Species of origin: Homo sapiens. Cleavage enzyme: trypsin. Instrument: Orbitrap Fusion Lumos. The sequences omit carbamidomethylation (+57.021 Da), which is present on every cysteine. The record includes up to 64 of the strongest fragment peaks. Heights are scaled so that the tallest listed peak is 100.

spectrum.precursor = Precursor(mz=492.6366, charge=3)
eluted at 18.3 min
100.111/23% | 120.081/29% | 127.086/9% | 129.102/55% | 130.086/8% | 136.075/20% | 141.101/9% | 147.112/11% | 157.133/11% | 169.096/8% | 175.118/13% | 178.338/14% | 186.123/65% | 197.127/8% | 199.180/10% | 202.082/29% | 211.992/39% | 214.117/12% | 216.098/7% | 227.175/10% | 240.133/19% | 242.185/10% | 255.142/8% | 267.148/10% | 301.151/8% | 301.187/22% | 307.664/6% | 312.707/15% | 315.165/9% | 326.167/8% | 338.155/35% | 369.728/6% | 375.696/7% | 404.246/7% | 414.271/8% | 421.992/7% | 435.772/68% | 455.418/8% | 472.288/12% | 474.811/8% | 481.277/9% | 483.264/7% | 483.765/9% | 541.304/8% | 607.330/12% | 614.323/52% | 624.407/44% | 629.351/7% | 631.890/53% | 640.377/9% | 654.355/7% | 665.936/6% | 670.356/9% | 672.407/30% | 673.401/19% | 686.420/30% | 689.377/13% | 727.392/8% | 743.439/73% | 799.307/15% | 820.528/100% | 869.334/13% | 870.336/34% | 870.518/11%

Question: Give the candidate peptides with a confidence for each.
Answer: NVSNLKPVPLIGPK, probability 99%

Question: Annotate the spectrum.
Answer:
820.53 y(8)
186.12 a(2)
129.10 y(1)-H2O
631.89 y(12)++
624.41 y(6)
301.19 y(3)
312.71 y(6)++
214.12 b(2)
147.11 y(1)
315.17 SNL internal
414.27 y(4)
130.09 y(1)-NH3
301.15 b(3)
474.81 y(9)++